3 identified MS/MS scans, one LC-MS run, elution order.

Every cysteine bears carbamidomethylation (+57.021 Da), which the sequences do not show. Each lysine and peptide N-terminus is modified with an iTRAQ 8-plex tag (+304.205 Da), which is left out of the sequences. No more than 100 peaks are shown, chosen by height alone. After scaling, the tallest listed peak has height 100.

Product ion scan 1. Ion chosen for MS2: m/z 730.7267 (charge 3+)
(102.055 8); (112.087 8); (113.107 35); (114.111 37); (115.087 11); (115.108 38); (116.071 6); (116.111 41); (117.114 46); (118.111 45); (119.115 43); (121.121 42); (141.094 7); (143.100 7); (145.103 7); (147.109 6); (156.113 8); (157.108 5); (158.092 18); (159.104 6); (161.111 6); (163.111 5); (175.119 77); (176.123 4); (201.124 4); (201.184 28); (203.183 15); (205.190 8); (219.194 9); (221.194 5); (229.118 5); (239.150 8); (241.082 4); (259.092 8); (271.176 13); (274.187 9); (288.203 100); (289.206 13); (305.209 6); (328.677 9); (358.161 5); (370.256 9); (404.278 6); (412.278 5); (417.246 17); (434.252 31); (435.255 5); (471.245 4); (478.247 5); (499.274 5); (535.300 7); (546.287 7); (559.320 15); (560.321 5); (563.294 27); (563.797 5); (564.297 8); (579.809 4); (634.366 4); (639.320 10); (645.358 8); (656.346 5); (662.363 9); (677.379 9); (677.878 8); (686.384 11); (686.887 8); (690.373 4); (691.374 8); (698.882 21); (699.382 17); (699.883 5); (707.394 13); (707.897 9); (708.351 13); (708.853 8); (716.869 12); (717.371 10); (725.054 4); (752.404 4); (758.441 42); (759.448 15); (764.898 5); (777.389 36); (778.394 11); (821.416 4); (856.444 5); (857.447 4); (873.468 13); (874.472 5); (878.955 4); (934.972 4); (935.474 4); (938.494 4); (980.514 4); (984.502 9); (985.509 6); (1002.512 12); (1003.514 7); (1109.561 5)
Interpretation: EEVDVRREDLVEEIR (prob. 0.99)
Precursor mass error: -0.6 ppm
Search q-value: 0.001
Order taken from the database: V5-R6
Explained peaks:
102.06,imm(E)
112.09,imm(R-NH3)
113.11,reporter
114.11,reporter
115.11,reporter
116.11,reporter
117.11,reporter
118.11,reporter
119.12,reporter
121.12,reporter
157.11,y1-H2O
158.09,y1-NH3
175.12,y1
176.12,y1 M+1
201.12,int EV-CO
229.12,int EV
241.08,int EE-H2O
259.09,int EE
271.18,y2-NH3
288.20,y2
289.21,y2 M+1
305.21,cleaved tag
358.16,int EDL
412.28,int VRR
417.25,y3
434.25,b1
435.26,b1 M+1
471.25,int LVEE
535.30,a2
546.29,y4
563.29,b2
564.30,b2 M+1
579.81,y9++
634.37,a3
645.36,y5
662.36,b3
698.88,y11-NH3++
699.38,y11-NH3++ M+1
699.88,y11-NH3++ M+2
707.39,y11++
707.90,y11++ M+1
708.35,b9-NH3++
708.85,b9-NH3++ M+1
716.87,b9++
717.37,b9++ M+1
725.05,prec-NH3+++
758.44,y6
759.45,y6 M+1
777.39,b4
778.39,b4 M+1
856.44,y7-NH3
857.45,y7-NH3 M+1
873.47,y7
874.47,y7 M+1
878.96,y14++
984.50,y8-H2O
985.51,y8-H2O M+1
1002.51,y8
1003.51,y8 M+1

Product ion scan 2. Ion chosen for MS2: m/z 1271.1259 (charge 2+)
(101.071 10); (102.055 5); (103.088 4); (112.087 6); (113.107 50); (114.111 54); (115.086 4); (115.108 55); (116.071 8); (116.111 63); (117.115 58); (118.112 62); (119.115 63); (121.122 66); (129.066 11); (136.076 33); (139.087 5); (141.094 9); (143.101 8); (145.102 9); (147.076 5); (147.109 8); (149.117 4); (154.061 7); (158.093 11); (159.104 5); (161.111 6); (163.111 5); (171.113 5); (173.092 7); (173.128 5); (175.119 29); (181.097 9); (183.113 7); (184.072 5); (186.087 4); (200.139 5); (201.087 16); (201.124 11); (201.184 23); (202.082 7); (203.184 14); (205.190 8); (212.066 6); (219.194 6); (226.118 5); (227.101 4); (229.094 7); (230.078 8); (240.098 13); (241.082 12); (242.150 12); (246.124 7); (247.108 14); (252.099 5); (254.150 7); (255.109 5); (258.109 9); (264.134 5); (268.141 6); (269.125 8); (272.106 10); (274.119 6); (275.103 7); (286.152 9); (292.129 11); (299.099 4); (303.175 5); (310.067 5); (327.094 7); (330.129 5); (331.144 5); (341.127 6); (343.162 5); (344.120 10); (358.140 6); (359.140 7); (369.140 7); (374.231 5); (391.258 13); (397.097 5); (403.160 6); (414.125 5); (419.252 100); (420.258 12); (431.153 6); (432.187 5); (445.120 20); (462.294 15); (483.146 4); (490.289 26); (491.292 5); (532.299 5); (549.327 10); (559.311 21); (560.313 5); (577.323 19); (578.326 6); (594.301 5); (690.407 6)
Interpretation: NASLASSNNDLQVAEEQYQR (prob. 0.90)
Precursor mass error: -1.5 ppm
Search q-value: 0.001
Order taken from the database: A5-E16, Q17-Y18
Explained peaks:
101.07,imm(Q)
102.06,imm(E)
112.09,imm(R-NH3)
113.11,reporter
114.11,reporter
115.11,reporter
116.11,reporter
117.12,reporter
118.11,reporter
119.12,reporter
121.12,reporter
136.08,imm(Y)
158.09,y1-NH3
175.12,y1
286.15,y2-NH3
303.18,y2
330.13,int AEE
343.16,int NDL
344.12,int NND
391.26,a1
403.16,int SSNN
419.25,b1
420.26,b1 M+1
431.15,int SNND
462.29,a2
490.29,b2
491.29,b2 M+1
549.33,a3
559.31,b3-H2O
560.31,b3-H2O M+1
577.32,b3
578.33,b3 M+1
594.30,y4
690.41,b4

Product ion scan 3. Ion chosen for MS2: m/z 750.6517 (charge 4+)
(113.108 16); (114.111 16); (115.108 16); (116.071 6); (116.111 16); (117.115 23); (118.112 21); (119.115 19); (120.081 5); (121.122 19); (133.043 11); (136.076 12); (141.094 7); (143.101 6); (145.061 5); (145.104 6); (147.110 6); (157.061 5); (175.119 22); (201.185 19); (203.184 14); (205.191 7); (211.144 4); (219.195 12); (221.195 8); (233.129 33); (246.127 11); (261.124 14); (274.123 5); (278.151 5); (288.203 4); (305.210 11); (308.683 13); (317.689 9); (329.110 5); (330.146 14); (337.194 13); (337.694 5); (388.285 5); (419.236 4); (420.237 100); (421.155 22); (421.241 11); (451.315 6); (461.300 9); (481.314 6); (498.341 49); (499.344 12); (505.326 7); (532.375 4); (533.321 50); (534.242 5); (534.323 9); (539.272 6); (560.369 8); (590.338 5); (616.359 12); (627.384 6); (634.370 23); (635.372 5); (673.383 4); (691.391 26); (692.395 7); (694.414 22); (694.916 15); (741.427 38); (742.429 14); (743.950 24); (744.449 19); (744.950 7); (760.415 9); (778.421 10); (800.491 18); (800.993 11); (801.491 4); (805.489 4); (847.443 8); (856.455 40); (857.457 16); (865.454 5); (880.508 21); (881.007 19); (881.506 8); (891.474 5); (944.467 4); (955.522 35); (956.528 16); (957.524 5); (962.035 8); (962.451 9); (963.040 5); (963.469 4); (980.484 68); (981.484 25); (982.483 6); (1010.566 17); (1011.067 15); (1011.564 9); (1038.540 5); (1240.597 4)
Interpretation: DITGSSDPYCIVKVDNEPIIR (prob. 0.99)
Precursor mass error: -3.9 ppm
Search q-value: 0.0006
Order taken from the database: P18-I19
Explained peaks:
113.11,reporter
114.11,reporter
115.11,reporter
116.11,reporter
117.12,reporter
118.11,reporter
119.12,reporter
121.12,reporter
133.04,imm(C(cam))
136.08,imm(Y)
145.06,int GS
175.12,y1
211.14,int PI
233.13,int PY-CO
246.13,int CI-CO
261.12,int PY
274.12,int CI
288.20,y2
305.21,cleaved tag
420.24,b1
421.16,int PYC
421.24,b1 M+1
481.31,y4-NH3
498.34,y4
499.34,y4 M+1
505.33,a2
532.38,int VK
533.32,b2
534.24,int PYCI
534.32,b2 M+1
616.36,b3-H2O
627.38,y5
634.37,b3
635.37,b3 M+1
673.38,b4-H2O
691.39,b4
692.40,b4 M+1
694.41,y9++
694.92,y9++ M+1
741.43,y6
742.43,y6 M+1
743.95,y10++
744.45,y10++ M+1
744.95,y10++ M+2
760.42,b5-H2O
778.42,b5
800.49,y11++
800.99,y11++ M+1
801.49,y11++ M+2
805.49,int CIVK
847.44,b6-H2O
856.46,y7
857.46,y7 M+1
865.45,b6
880.51,y12++
881.01,y12++ M+1
881.51,y12++ M+2
955.52,y8
956.53,y8 M+1
957.52,y8 M+2
962.04,y13++
980.48,b7
981.48,b7 M+1
982.48,b7 M+2
1010.57,y14++
1011.07,y14++ M+1
1011.56,y14++ M+2
1240.60,b9

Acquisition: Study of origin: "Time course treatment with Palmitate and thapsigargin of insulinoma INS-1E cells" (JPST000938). The sample comes from Rattus rattus. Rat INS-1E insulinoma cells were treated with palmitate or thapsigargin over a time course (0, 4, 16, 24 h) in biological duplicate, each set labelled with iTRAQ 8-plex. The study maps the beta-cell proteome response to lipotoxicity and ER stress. Conditions of this sample: material: INS-1E insulinoma cells; strain: INS-1E. enzyme=trypsin. Fragmentation was carried out by HCD, with LTQ Orbitrap Velos as the instrument.